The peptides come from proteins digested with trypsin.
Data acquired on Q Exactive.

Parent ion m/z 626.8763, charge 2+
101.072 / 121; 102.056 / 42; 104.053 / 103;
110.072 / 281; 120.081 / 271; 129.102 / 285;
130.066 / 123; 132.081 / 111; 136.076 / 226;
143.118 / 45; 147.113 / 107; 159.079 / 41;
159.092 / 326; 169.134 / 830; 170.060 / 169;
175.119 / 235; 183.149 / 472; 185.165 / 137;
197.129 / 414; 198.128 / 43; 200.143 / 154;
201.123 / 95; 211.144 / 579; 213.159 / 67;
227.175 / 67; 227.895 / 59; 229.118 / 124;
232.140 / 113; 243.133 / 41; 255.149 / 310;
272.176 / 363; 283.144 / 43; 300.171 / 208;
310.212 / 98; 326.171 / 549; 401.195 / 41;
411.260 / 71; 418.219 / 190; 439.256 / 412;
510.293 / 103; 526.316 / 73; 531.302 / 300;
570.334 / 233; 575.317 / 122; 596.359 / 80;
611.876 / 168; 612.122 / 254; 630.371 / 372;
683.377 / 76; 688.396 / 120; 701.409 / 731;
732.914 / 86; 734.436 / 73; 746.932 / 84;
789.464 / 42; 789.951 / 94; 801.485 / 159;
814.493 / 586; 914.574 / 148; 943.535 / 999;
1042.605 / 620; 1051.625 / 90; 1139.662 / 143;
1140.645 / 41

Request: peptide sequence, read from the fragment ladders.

The precursor's neutral mass is 1251.738 Da, given m/z 626.8763 and charge 2+.

y-ion series, C-terminus onward, starting at 19.018 (water plus a proton):
y1 175.119: +156.101 = R
y2 232.140: +57.021 = G
y3 418.219: +186.079 = W
y4 531.302: +113.083 = L/I
y5 630.371: +99.069 = V
y6 701.409: +71.038 = A
y7 814.493: +113.084 = L/I
y8 943.535: +129.042 = E
y9 1042.605: +99.070 = V
y10 1139.662: +97.057 = P
Difference between MH+ and the last y ion: 113.08 = L/I

b series (read from the N-terminus; start 1.007, a proton):
b2 211.144: +210.137 = tentatively L/I + P, order unknown
b3 310.212: +99.068 = V
b4 439.256: +129.044 = E

The matching sequence is LPVELAVLWGR, which has a calculated mass of 1251.734 Da. Telling L from I takes more than these masses.

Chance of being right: 99%
Fragment annotation: immonium E 102.056 | immonium W 159.092 | int(PV-CO) 169.134 | y1 175.119 | a2 183.149 | int(VL-CO) 185.165 | int(PV) 197.129 | int(VE-CO) 201.123 | b2 211.144 | int(VL) 213.159 | int(VE) 229.118 | y2 232.140 | int(EL) 243.133 | b3 310.212 | int(PVE) 326.171 | y3-NH3 401.195 | a4 411.260 | y3 418.219 | b4 439.256 | int(PVELA) 510.293 | y4 531.302 | y10++ 570.334 | y5 630.371 | y6 701.409 | y7 814.493 | y8 943.535 | y9 1042.605 | y10 1139.662
Probably co-isolated: WLLVGEQHLLLSELAR/3 at m/z 626.36, with b2 300.171 | y5 575.317 | y6 688.396 | y7 801.485 | y9 1051.625